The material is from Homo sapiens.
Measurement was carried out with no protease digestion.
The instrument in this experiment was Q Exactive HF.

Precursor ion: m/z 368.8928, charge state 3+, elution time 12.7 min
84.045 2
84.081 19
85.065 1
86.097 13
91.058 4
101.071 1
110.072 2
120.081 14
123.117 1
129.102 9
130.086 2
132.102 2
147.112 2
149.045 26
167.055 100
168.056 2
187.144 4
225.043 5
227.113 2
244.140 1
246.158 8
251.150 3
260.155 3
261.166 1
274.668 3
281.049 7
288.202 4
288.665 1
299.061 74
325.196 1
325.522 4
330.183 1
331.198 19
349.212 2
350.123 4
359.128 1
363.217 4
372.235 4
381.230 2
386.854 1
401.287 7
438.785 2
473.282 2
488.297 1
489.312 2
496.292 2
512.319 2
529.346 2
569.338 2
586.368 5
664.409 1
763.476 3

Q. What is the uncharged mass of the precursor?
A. It comes to 1103.657 Da, via (m/z − 1.00728) × 3.

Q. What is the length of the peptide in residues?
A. Length: 9 residues.

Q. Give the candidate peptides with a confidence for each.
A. SRKFGQLRL
Confidence: firm, 99%
Other candidates: none close

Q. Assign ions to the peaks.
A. 84.045 is Q-NH3 immonium; 84.081 is K-NH3 immonium; 86.097 is L/I immonium; 101.071 is Q immonium; 120.081 is F immonium; 132.102 is y1; 227.113 is b2-NH3; 244.140 is b2; 251.150 is b4-H2O 2+; 260.155 is b4 2+; 288.202 is y2; 288.665 is b5 2+; 363.217 is parent-NH3 3+; 372.235 is b3; 401.287 is y3; 512.319 is y4-NH3; 529.346 is y4; 569.338 is y5-NH3; 586.368 is y5

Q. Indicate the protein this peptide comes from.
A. Testis-specific Y-encoded-like protein 5 (TSPYL5, Q86VY4), residues 227 to 235.

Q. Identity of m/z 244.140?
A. mz=244.140; ion=b2; description=the first 2 residues (SR), charge 1+

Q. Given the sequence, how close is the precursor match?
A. Computed m/z 368.8927, giving +0.2 ppm error.

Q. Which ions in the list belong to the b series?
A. b2, b3, b4 and b5.